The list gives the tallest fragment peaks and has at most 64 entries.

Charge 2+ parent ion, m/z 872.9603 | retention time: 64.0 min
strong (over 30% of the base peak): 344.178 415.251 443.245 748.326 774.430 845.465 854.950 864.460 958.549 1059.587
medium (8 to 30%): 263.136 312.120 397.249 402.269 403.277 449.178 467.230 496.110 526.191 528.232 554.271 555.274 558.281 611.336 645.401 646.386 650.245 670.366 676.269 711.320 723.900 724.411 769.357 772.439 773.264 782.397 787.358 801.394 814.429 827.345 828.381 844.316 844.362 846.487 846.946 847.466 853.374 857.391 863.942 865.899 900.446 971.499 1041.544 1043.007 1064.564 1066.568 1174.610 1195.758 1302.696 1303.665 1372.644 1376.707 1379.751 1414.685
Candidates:
- ETLVENTIAEATAAAIK [very high]
PTMs: none
Mass error: -11.1 ppm
Share of listed intensity explained: 33%
Cleavages seen: 8 of 16
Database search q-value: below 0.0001
Annotated peaks:
344.178,b(3)
402.269,y(4)
415.251,a(4)
443.245,b(4)
554.271,b(5)-H2O
769.357,b(7)-H2O
774.430,y(8)
845.465,y(9)
864.460,prec-NH3^2
958.549,y(10)
971.499,b(9)
1059.587,y(11)
1302.696,y(13)
1414.685,b(14)

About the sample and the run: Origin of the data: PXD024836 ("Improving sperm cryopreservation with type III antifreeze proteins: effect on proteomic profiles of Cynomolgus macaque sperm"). The sample was digested using trypsin. Note that the instrument was timsTOF Pro.